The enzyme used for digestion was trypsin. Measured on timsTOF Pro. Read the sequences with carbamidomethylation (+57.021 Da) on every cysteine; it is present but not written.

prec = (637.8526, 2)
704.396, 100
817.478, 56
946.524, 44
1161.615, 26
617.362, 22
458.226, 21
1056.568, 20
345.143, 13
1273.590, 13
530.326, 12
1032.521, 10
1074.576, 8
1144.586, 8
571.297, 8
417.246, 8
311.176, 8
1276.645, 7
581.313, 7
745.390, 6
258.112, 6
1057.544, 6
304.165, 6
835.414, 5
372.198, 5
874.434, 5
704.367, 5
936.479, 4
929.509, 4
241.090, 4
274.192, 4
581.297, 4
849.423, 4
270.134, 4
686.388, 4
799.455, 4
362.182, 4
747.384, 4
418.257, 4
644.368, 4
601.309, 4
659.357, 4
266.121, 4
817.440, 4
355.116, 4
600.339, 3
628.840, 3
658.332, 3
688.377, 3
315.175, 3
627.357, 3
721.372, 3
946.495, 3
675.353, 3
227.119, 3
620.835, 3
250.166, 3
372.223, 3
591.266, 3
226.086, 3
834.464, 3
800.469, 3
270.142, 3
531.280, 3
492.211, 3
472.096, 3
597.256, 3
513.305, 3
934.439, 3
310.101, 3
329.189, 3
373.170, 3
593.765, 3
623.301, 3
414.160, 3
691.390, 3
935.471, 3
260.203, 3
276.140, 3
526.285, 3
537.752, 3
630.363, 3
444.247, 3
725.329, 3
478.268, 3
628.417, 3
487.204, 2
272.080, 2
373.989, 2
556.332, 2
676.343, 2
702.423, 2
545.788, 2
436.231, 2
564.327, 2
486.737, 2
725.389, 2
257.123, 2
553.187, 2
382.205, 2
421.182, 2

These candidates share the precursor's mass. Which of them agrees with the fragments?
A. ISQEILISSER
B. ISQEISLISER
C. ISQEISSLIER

Result: C, ISQEISSLIER.

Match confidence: very high, 99%
What each peak is: 704.40 -> y6, 817.48 -> y7, 946.52 -> y8, 1161.62 -> y10, 617.36 -> y5, 458.23 -> b4, 1056.57 -> y9-H2O, 345.14 -> SQE internal, 530.33 -> y4, 1074.58 -> y9, 1144.59 -> y10-NH3, 417.25 -> y3, 311.18 -> b3-H2O, 581.31 -> y10^2, 1057.54 -> y9-NH3, 304.17 -> y2, 686.39 -> y6-H2O, 600.34 -> y5-NH3, 628.84 -> prec-H2O^2, 658.33 -> b6, 513.31 -> y4-NH3